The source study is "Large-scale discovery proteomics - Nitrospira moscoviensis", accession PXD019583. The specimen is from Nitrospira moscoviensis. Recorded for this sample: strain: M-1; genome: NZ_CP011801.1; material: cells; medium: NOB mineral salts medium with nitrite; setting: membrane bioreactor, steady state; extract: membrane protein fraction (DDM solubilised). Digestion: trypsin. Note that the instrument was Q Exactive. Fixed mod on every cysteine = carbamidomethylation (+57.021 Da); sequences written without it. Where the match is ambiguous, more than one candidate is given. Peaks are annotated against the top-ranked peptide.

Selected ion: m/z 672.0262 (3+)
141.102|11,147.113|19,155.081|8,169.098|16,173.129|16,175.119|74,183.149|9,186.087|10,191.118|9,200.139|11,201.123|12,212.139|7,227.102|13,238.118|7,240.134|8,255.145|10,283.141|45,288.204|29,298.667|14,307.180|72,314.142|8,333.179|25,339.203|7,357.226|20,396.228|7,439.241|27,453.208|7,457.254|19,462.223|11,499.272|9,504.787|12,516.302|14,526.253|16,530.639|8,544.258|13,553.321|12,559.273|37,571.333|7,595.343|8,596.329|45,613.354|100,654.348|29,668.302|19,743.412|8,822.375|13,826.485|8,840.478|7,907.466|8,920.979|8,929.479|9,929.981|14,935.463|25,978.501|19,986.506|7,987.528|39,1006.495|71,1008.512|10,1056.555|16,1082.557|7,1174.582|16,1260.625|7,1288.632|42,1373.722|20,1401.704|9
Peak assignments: y1 +R 175.119, y5 516.302, y6 +P 613.354, y6++ 307.180, y8 +NL 840.478, y10++ +PA 504.787, b6 668.302, b8 +PG 822.375, b9 +I 935.463, b10 +A 1006.495, b12 +PA 1174.582, b13 +N 1288.632, b14 +L 1401.704, y5-NH3 499.272, y6-NH3 596.329, y6-NH3++ 298.667, a9 907.466, a10 978.501, a14 1373.722, internal AP-CO 141.102, internal PG 155.081, internal AP 169.098, internal AN 186.087, internal PE 227.102, internal APA 240.134, internal PAN 283.141, internal PGIA 339.203, internal PANL 396.228, internal PGAGR 439.241
Rank 1: (pyro)-QSPESRPGIAPANLPGAGRR (0.90)
Calculated monoisotopic mass: 2013.0504 Da
Precursor error: +3.2 ppm
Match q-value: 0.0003
Protein: LysM domain-containing protein (NITMOv2_3366, A0A0K2GFM2)
Residues: 145-164
Protein's organism: Nitrospira moscoviensis
Measured neutral mass: 2013.057 Da
Residues the ladder does not order: Q1-R6, P7-G8, P11-A12, G16-R19